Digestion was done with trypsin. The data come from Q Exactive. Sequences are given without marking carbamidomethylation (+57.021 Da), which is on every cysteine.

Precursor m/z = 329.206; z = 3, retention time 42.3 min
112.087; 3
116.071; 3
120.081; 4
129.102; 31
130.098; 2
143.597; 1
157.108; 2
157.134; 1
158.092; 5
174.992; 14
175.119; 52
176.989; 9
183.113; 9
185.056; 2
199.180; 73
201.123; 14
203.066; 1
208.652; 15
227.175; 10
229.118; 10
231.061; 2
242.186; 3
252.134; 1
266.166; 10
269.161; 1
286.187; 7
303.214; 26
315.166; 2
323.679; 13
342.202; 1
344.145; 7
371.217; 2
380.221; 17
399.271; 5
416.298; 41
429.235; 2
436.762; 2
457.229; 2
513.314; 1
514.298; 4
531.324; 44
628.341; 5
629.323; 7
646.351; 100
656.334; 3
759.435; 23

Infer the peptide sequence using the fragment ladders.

In neutral form, the 3+ precursor at m/z 329.206 has a mass of 984.596 Da.

Here is the y series, read from the C-terminus and starting from water plus a proton (19.018):
y1 175.119: +156.101 = R
y2 303.214: +128.095 = K
y3 416.298: +113.084 = L/I
y4 531.324: +115.026 = D
y5 646.351: +115.027 = D
y6 759.435: +113.084 = L/I
From the end of the y ladder to the whole peptide (MH+): 226.17 = a gap consistent with L/I + L/I

Partial sequence: (226.17 Da)LDDLKR. I and L are not distinguished.

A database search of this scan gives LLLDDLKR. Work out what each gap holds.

Gap 226.17 -> LL (226.168)
Its calculated mass is 984.597 Da, and the precursor gives 984.596.

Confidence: 0.99
Explained peaks: {"175.119": "y1+", "303.214": "y2+", "416.298": "y3+", "208.652": "y3++", "531.324": "y4+", "266.166": "y4++", "646.351": "y5+", "323.679": "y5++", "759.435": "y6+", "380.221": "y6++", "436.762": "y7++", "227.175": "b2+", "157.108": "y1-H2O+", "158.092": "y1-NH3+", "286.187": "y2-NH3+", "143.597": "y2-NH3++", "399.271": "y3-NH3+", "513.314": "y4-H2O+", "514.298": "y4-NH3+", "628.341": "y5-H2O+", "629.323": "y5-NH3+", "315.166": "y5-NH3++", "371.217": "y6-H2O++", "199.180": "a2+", "201.123": "int. LD-CO", "203.066": "int. DD-CO", "229.118": "int. LD", "231.061": "int. DD", "242.186": "int. LK", "342.202": "int. LLD", "344.145": "int. LDD", "457.229": "int. LLDD", "112.087": "Imm-R-NH3"}